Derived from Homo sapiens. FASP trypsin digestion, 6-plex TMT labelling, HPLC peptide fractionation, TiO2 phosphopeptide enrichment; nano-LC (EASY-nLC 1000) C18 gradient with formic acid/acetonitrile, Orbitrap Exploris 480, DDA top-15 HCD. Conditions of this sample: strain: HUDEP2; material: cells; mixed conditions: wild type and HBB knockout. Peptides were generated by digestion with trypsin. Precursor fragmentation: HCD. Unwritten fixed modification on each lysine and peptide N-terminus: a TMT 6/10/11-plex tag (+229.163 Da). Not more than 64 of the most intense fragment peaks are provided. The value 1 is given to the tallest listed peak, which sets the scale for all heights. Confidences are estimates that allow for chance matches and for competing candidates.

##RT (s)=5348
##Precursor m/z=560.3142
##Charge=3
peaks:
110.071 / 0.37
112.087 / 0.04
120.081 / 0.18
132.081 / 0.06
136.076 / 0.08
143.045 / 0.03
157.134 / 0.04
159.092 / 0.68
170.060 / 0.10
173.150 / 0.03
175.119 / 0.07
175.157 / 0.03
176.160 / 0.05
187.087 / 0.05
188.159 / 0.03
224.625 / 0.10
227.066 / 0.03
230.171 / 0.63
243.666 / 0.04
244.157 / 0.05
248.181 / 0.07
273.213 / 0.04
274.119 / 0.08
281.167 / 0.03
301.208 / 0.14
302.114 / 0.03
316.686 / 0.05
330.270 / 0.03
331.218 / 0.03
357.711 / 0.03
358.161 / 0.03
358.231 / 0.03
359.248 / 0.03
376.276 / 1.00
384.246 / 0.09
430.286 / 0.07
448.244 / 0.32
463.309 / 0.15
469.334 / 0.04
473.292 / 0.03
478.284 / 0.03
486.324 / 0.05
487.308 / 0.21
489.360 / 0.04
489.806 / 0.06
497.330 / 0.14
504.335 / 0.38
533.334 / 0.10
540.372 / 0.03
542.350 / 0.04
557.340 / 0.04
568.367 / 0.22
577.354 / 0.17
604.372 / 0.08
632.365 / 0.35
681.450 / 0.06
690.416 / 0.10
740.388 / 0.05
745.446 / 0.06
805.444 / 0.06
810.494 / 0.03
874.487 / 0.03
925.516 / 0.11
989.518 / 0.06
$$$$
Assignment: AM(ox)LAIEDWQK 0.99
Modifications: oxidation on M2; Monoisotopic mass: 1677.9166 Da; Share of listed intensity explained: 69%; Bonds covered: 8 of 9; Stretches of unproven order: L3-A4
Peak identities:
- 159.092: imm. W
- 230.171: tag ion
- 244.157: y2-NH3++
- 273.213: a1
- 274.119: internal DW-CO
- 301.208: b1
- 302.114: internal DW
- 358.161: internal IED
- 359.248: y1-NH3
- 376.276: y1
- 384.246: b2-CH4SO
- 448.244: b2
- 486.324: y2-H2O
- 487.308: y2-NH3
- 497.330: b3-CH4SO
- 504.335: y2
- 533.334: a3
- 568.367: b4-CH4SO
- 604.372: a4
- 632.365: b4
- 681.450: b5-CH4SO
- 690.416: y3
- 745.446: b5
- 805.444: y4
- 810.494: b6-CH4SO
- 874.487: b6
- 925.516: b7-CH4SO
- 989.518: b7